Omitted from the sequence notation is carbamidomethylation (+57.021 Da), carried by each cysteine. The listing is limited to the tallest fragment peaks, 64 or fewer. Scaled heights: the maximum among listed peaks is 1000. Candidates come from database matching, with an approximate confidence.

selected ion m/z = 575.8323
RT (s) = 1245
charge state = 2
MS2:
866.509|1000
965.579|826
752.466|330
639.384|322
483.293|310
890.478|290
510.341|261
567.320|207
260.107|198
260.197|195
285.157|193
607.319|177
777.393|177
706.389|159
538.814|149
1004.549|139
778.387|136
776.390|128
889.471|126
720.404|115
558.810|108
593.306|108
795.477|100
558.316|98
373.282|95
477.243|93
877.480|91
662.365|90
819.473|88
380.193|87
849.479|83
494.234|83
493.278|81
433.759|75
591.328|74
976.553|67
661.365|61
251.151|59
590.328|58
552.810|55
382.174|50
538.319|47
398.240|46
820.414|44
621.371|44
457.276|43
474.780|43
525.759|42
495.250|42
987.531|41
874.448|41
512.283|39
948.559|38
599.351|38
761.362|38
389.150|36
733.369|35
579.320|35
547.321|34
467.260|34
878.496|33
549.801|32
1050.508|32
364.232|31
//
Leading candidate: GQVNLEHIIK, 0.99
Modified residues: none; Intensity explained: 64%; Backbone bonds with an ion: 9 of 9; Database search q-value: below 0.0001; From protein: Type III secretion apparatus protein, YscI/HrpB family (MXAN_2438, Q1D9L5); Location: 80-89; Species: Myxococcus xanthus; Order taken from the database: none
Peak labels:
251.15,internal HI
260.20,y(2)
285.16,b(3)
364.23,internal HII
373.28,y(3)
380.19,internal LEH
382.17,b(4)-17
433.76,y(7)^2
474.78,y(8)-17^2
483.29,y(8)^2
493.28,internal LEHI
494.23,internal NLEH
510.34,y(4)
512.28,b(5)
538.32,y(9)-18^2
538.81,y(9)-17^2
547.32,y(9)^2
567.32,parent-17^2
621.37,y(5)-18
639.38,y(5)
752.47,y(6)
761.36,b(7)-17
778.39,b(7)
849.48,y(7)-17
866.51,y(7)
874.45,b(8)-17
948.56,y(8)-17
965.58,y(8)
976.55,a(9)
987.53,b(9)-17
1004.55,b(9)
Another precursor seems to contribute: VCLDALSASGR/2 at m/z 574.79, with b(2) 260.11, y(5) 477.24, y(6) 590.33, y(7) 661.37, y(8) 776.39, y(9) 889.47

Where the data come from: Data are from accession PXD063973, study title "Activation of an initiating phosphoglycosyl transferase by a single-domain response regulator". This sample is of Myxococcus xanthus DK 1622 origin. Digestion: trypsin. Data were collected with HCD fragmentation on Orbitrap Exploris 480.